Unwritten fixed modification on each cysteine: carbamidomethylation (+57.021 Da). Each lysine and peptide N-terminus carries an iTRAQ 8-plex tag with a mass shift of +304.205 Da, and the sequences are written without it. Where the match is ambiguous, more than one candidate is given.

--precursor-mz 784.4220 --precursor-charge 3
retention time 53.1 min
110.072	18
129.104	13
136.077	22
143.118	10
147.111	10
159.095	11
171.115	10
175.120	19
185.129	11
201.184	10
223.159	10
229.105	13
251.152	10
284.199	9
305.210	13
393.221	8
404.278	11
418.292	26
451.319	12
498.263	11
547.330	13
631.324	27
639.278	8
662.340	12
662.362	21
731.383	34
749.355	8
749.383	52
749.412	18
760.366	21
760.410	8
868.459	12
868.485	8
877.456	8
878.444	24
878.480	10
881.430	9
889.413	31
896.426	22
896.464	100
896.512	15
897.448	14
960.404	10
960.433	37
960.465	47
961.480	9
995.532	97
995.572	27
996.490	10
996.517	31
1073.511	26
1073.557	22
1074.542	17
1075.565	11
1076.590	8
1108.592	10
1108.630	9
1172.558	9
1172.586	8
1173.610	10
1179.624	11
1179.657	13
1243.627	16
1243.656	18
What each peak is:
175.12,y1 +R
393.22,y3 +AF
631.32,y5 +TH
760.37,y6 +E
889.41,y7 +E
960.47,y8 +A
1073.56,y9 +L
1172.59,y10 +V
1243.66,y11 +A
418.29,b1 +I
547.33,b2 +E
662.36,b3 +D
749.41,b4 +S
896.46,b5 +F
995.53,b6 +V
1108.63,b7 +I
1179.66,b8 +A
731.38,b4-18
878.44,b5-18
185.13,internal IA
110.07,imm(H)
305.21,tag ion
Match: IEDSFVIAVLAEETHAFR (99%)
Elemental formula: C100[13C]7H167N26[15N]O32; Theoretical neutral mass: 2350.2476 Da; Mass error: -1.4 ppm; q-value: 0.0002; Measured neutral mass: 2350.244 Da

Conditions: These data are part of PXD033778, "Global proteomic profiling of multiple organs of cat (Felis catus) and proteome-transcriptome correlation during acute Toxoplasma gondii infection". The analysed material came from Felis catus. Conditions of this sample: time: 7 days post-infection. Peptides were generated by digestion with trypsin. For these measurements the instrument was TripleTOF 5600.